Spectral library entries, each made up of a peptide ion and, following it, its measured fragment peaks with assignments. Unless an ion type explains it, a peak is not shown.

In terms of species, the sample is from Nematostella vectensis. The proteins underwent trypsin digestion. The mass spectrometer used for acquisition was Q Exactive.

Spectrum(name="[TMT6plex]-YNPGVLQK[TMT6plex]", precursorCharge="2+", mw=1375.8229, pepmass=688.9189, masses=[136.08, 155.08, 212.10, 230.17, 254.15, 269.12, 365.24, 376.27, 393.23, 435.78, 479.28, 486.32, 487.31, 495.29, 504.33, 507.27, 604.33, 617.42, 661.35, 679.91, 716.48, 732.42, 760.42, 773.51, 870.56, 873.50, 967.57, 984.60, 1001.56], heights=[58, 25, 22, 1000, 44, 26, 147, 263, 355, 40, 131, 22, 46, 63, 190, 430, 26, 256, 92, 30, 53, 108, 163, 84, 560, 112, 28, 172, 70], assignment=["imm Y", "int(PG)", "int(NP)", "cleaved tag", "int(PGV)", "int(NPG)", "a(1)+", "y(1)+", "b(1)+", "y(6)++", "a(2)+", "y(2)-H2O+", "y(2)-NH3+", "int(PGVLQ)", "y(2)+", "b(2)+", "b(3)+", "y(3)+", "b(4)+", "precursor-H2O++", "y(4)+", "a(5)+", "b(5)+", "y(5)+", "y(6)+", "b(6)+", "y(7)-NH3+", "y(7)+", "b(7)+"])
Conf.: 0.99

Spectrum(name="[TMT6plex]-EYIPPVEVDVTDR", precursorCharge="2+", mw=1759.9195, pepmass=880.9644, masses=[112.09, 158.09, 169.13, 175.12, 197.13, 217.08, 230.17, 273.12, 290.14, 294.18, 326.17, 331.22, 344.14, 359.21, 374.17, 391.19, 423.22, 490.26, 494.28, 515.26, 522.27, 540.26, 588.26, 605.29, 607.36, 635.36, 637.32, 704.35, 732.41, 833.39, 871.96, 928.53, 932.46, 1029.52, 1057.57, 1108.56, 1126.57, 1239.65, 1271.66, 1402.71, 1586.80], heights=[25, 36, 19, 424, 14, 13, 223, 33, 18, 35, 20, 130, 11, 463, 32, 35, 83, 384, 190, 21, 961, 21, 19, 31, 254, 736, 139, 98, 29, 36, 23, 40, 22, 121, 41, 60, 1000, 93, 50, 124, 26], assignment=["imm R-NH3", "y(1)-NH3+", "int(PV-CO)", "y(1)+", "int(PV)", "int(TD)", "cleaved tag", "y(2)-NH3+", "y(2)+", "int(PPV)", "int(PVE)", "a(1)+", "int(EVD)", "b(1)+", "y(3)-NH3+", "y(3)+", "int(PPVE)", "y(4)+", "a(2)+", "y(9)++", "b(2)+", "int(PVEVD)", "y(5)-NH3+", "y(5)+", "a(3)+", "b(3)+", "int(PPVEVD)", "y(6)+", "b(4)+", "y(7)+", "precursor-H2O++", "b(6)+", "y(8)+", "y(9)+", "b(7)+", "y(10)-H2O+", "y(10)+", "y(11)+", "b(9)+", "y(12)+", "b(12)+"])
Conf.: 0.99